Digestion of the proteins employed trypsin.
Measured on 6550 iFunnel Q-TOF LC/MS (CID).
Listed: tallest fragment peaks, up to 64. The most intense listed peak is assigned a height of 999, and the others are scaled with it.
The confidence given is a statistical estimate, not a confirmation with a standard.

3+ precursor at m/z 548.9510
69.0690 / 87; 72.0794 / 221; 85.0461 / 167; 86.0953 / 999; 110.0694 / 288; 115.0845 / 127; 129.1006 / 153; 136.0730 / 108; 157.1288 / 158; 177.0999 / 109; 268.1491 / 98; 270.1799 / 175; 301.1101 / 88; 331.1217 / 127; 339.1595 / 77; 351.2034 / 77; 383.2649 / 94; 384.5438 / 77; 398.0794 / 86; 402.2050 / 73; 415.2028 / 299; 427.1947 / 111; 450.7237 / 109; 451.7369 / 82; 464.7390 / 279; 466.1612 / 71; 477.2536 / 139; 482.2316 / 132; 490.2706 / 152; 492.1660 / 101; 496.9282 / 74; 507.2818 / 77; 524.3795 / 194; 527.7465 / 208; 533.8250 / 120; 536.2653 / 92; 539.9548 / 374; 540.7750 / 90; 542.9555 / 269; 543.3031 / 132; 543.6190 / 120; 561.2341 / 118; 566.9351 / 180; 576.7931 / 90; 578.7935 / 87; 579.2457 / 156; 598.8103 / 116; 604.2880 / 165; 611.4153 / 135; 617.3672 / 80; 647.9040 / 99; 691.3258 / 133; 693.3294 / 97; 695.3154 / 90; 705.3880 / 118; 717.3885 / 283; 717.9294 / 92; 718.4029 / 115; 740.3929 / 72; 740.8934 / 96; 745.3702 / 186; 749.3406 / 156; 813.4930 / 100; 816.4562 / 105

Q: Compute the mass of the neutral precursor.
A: It comes to 1643.831 Da, via (m/z − 1.00728) × 3.

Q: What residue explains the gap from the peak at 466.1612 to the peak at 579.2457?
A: gap=113.0845; residue=leucine or isoleucine (L/I); residue mass=113.0841

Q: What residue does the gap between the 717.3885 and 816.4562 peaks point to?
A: Taking the difference yields 99.0677, in agreement with valine (V), residue mass 99.0684.

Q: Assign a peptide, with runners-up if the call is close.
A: {"(fo)-HADNLLHVLDGVSAR": "85%"}

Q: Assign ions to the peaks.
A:
86.0953  L/I immonium
415.2028  b(7)(2+)
110.0694  H immonium
717.3885  y(7)
464.7390  b(8)(2+)
542.9555  parent-H2O(3+)
72.0794  V immonium
579.2457  b(5)
477.2536  y(9)(2+)
561.2341  b(5)-H2O
816.4562  y(8)
740.8934  y(14)(2+) iso1
578.7935  b(10)(2+)
740.3929  y(14)(2+)
466.1612  b(4)

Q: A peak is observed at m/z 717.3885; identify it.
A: The peak at m/z 717.3885 is assigned to y(7), which represents the last 7 residues (LDGVSAR), charge 1+.

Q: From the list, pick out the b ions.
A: b4, b5, b7, b8 and b10.

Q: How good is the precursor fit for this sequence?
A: Computed m/z 548.9533, giving -4.1 ppm error.